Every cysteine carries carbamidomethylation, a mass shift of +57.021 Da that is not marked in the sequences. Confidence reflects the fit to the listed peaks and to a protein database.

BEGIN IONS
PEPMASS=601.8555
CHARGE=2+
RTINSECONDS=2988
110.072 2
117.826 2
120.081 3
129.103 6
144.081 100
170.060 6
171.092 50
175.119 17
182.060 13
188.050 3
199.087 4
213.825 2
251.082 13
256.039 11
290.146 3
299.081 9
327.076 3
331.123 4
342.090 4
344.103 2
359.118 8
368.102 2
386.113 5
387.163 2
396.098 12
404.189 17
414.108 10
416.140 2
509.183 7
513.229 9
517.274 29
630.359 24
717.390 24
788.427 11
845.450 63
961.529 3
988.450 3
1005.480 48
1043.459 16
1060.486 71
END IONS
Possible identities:
- IKLDFWKPR (fairly high)
Modifications: none
Elemental formula: C59H91N15O12
Intensity explained: 4%
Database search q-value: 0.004
Measured neutral mass: 1201.696 Da
Order not fixed by the main ion series: I1-K2, L3-P8
Fragment annotation: [(175.119, "y1+"), (961.529, "y7+"), (120.081, "immonium F")]

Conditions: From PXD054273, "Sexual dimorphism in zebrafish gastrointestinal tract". This one is from Danio rerio. Experimental condition: material: gastrointestinal tract. Digestion enzyme: trypsin. Instrument used: Q Exactive HF. Fragmentation used: HCD.